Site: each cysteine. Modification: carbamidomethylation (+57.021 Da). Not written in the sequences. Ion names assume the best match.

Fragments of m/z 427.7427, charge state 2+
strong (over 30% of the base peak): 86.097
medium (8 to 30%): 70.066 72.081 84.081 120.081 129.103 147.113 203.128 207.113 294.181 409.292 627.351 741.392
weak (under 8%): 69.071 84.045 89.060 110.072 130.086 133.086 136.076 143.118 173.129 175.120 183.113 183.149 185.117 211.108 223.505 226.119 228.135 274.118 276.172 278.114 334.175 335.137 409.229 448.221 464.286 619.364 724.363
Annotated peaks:
- y1 +K, 147.113
- y2 +F, 294.181
- y4 +GI, 464.286
- y5 +Y, 627.351
- y6 +N, 741.392
- b2 +IN, 228.135
- b4 +YG, 448.221
- y1-H2O, 129.103
- y1-NH3, 130.086
- y2-H2O, 276.172
- y6-NH3, 724.363
- b2-NH3, 211.108
- int. NY, 278.114
- int. YGI, 334.175
- int. NYG, 335.137
- Imm-K-NH3, 84.081
- Imm-L/I, 86.097
- Imm-F, 120.081
- Imm-Y, 136.076
Peptide: INYGIFK
Confidence: firm, 99%
Modifications: none | Calculated mass: 853.4698 Da | Bond coverage: 6 of 6 | Residues whose order the peaks leave open: none

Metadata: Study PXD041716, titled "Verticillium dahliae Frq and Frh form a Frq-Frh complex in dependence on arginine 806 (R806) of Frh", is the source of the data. Source organism: Verticillium dahliae JR2. Recorded for this sample: strain: JR2; material: mycelium; medium: simulated xylem medium; time: 2 days; extract: GFP pull-down eluate. Protein cleavage by trypsin. Measurements were performed with Q Exactive HF as the instrument. Fragment m/z values are singly charged equivalents where a charge could be assigned, and as recorded otherwise.